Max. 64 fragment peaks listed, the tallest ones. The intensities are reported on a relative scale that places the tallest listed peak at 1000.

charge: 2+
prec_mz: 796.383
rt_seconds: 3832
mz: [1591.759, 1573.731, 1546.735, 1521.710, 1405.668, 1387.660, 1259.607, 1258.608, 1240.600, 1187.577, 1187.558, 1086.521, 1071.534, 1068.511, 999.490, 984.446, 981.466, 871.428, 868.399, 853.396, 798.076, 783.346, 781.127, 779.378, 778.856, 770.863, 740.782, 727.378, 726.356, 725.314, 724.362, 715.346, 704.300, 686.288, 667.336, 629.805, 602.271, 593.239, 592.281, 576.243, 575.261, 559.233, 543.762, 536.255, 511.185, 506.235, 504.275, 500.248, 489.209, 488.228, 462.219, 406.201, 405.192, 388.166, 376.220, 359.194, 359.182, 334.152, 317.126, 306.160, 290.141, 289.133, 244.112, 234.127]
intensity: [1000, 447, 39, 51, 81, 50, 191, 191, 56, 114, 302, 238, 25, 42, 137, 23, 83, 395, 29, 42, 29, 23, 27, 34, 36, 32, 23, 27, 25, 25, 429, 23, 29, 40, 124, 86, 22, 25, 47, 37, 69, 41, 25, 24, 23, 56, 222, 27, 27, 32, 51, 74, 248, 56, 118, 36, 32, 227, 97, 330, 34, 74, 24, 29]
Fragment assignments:
- y3, 376.22
- y4, 504.28
- y5, 667.34
- y6, 724.36
- y7, 871.43
- y8, 999.49
- y8²⁺, 500.25
- y9, 1086.52
- y9²⁺, 543.76
- y10, 1187.58
- y11, 1258.61
- y11²⁺, 629.81
- y12, 1405.67
- b2, 334.15
- b3, 405.19
- b4, 506.24
- b7, 868.40
- y3-NH3, 359.19
- y8-H2O, 981.47
- y9-H2O, 1068.51
- y11-H2O, 1240.60
- y12-H2O, 1387.66
- b4-H2O, 488.23
- b5-H2O, 575.26
- b6-NH3, 704.30
- a2, 306.16
- p, 1591.76
- y11 13C, 1259.61
Plausible peptides:
  WFATSQFGYQQTK - 0.99
Mods: none
Calculated monoisotopic mass: 1590.7467 Da
Bonds covered: 10 of 12
Measured neutral mass: 1590.751 Da
Specificity: one end was not made by the enzyme
Order taken from the database: Q11-K13

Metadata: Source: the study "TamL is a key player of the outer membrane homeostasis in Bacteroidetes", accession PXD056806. organism=Flavobacterium johnsoniae. Recorded for this sample: medium: CYE medium. The proteins underwent trypsin digestion. Acquisition instrument: timsTOF Pro.